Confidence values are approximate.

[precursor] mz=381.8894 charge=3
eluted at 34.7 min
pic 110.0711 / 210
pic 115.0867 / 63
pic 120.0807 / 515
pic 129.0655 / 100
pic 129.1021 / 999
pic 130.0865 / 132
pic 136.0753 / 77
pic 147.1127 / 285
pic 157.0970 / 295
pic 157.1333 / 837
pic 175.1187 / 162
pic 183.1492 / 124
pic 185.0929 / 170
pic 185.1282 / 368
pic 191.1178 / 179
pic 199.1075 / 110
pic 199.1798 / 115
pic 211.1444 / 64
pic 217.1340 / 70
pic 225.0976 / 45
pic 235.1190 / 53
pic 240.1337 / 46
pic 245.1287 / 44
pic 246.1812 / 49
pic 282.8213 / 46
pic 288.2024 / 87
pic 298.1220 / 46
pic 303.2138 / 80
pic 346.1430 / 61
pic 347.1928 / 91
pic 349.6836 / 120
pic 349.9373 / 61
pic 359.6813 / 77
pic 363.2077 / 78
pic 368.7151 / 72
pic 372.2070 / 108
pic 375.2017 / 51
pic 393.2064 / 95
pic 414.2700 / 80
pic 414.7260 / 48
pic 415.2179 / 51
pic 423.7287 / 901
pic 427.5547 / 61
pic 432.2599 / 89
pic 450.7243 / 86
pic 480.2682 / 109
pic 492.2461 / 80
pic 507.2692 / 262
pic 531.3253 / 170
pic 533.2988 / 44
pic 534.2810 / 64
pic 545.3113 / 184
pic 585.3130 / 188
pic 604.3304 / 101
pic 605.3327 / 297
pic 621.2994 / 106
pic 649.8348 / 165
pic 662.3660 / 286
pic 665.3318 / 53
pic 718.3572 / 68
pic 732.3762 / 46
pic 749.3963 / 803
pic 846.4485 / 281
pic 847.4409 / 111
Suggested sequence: ALLPSMVERK, 99%
Chemical formula: C50H90N14O14S | Monoisotopic mass: 1142.6482 Da | Share of listed intensity explained: 57% | Bonds covered: 8 of 9 | Source protein: Dehydrogenase/reductase SDR family member 7B (Dhrs7b, Q99J47) | Residues: 174-183 | Taxon: Mus musculus | Measured neutral mass: 1142.646 Da | Order taken from the database: A1-L2
Fragment ions: y(1)-H2O = 129.10, y(1)-NH3 = 130.09, y(1) = 147.11, int PS-CO = 157.10, a(2) = 157.13, int LP-CO = 183.15, int PS = 185.09, b(2) = 185.13, int LP = 211.14, y(7)^3+ = 282.82, y(2) = 303.21, y(6)^2+ = 375.20, y(7)-H2O^2+ = 414.73, y(7)-NH3^2+ = 415.22, y(7)^2+ = 423.73, y(3) = 432.26, y(8)^2+ = 480.27, y(4) = 531.33, y(5) = 662.37, y(6)-NH3 = 732.38, y(6) = 749.40, y(7) = 846.45

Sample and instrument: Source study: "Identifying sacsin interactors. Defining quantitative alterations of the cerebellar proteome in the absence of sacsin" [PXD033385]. Organisms in this study: Homo sapiens and Mus musculus. Protease: trypsin. The fragments were produced by HCD.